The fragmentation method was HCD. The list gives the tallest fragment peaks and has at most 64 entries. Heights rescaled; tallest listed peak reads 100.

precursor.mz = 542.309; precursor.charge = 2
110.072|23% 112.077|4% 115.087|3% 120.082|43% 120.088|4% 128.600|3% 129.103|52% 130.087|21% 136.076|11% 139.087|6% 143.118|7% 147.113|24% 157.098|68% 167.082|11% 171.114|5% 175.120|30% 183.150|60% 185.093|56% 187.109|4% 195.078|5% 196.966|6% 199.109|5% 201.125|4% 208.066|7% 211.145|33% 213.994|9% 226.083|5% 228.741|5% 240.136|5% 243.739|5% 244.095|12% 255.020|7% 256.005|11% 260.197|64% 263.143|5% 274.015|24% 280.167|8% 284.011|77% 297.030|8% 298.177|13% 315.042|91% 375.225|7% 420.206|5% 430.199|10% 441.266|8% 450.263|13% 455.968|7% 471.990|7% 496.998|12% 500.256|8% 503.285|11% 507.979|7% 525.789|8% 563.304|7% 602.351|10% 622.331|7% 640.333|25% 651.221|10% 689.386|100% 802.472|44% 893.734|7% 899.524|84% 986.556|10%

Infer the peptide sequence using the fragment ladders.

Charge 2+ and m/z 542.309 put the neutral mass of the precursor at 1082.603 Da.

y ladder, read from the C-terminal end, beginning with water plus a proton (19.018):
y1 147.113: +128.095 = K
y2 260.197: +113.084 = L/I
y3 375.225: +115.028 = D
y4 503.285: +128.060 = Q
y5 602.351: +99.066 = V
y6 689.386: +87.035 = S
y7 802.472: +113.086 = L/I
y8 899.524: +97.052 = P
y9 986.556: +87.032 = S
Subtracting the last y ion from MH+: 97.05 = P

Calculated mass 1082.597 Da; matched peptide PSPLSVQDLK. Telling L from I takes more than these masses.

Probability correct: 0.99
Assignments: 129.103 = y1-H2O, 130.087 = y1-NH3, 147.113 = y1, 157.098 = a2, 167.082 = b2-H2O, 183.150 = internal-PL-CO, 185.093 = b2, 187.109 = internal-SV, 201.125 = internal-LS, 211.145 = internal-PL, 244.095 = internal-QD, 260.197 = y2, 280.167 = internal-SPL-H2O, 298.177 = internal-SPL, 375.225 = y3, 450.263 = y8²⁺, 503.285 = y4, 602.351 = y5, 640.333 = internal-PLSVQD, 689.386 = y6, 802.472 = y7, 899.524 = y8, 986.556 = y9